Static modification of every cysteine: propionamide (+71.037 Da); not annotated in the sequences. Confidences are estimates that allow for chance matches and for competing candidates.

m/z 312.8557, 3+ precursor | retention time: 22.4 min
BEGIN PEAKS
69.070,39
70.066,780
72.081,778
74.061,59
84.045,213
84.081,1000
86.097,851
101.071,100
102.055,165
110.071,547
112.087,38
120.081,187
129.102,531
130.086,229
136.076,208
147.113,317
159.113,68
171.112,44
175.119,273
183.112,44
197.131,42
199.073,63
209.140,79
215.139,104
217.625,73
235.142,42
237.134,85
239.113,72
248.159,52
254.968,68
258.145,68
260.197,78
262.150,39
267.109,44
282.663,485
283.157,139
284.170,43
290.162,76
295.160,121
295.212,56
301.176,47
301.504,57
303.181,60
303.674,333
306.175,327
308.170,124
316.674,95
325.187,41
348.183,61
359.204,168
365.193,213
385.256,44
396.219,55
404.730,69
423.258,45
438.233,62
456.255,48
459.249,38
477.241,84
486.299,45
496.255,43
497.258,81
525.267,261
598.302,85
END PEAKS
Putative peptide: KKQEYLK (0.95)
PTMs: none
Calculated mass: 935.5440 Da
Mass error: +1.3 ppm
Matched intensity: 37%
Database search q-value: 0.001
Source protein: Probable U3 small nucleolar RNA-associated protein 11 (UTP11, Q9Y3A2)
Location: 46-52
Neutral mass: 935.545 Da
Residues whose order the peaks leave open: none
Explained peaks:
y1++ 74.061
immonium E-H2O 84.045
immonium K-NH3 84.081
immonium L/I 86.097
immonium Q 101.071
immonium E 102.055
b2++ 129.102
y1-NH3 130.086
immonium Y 136.076
y1 147.113
y2 260.197
b3 385.256
y6-NH3++ 396.219
y6++ 404.730
y3 423.258

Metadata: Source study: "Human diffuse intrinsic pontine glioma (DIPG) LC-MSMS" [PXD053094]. The sample was prepared from Homo sapiens. Experimental condition: material: anti-Flag immunoprecipitate from whole-cell lysate; extract: Flag affinity pull-down, SDS-PAGE gel bands. The protein sample was treated with trypsin for digestion. Spectra from Q Exactive HF, fragmentation method HCD.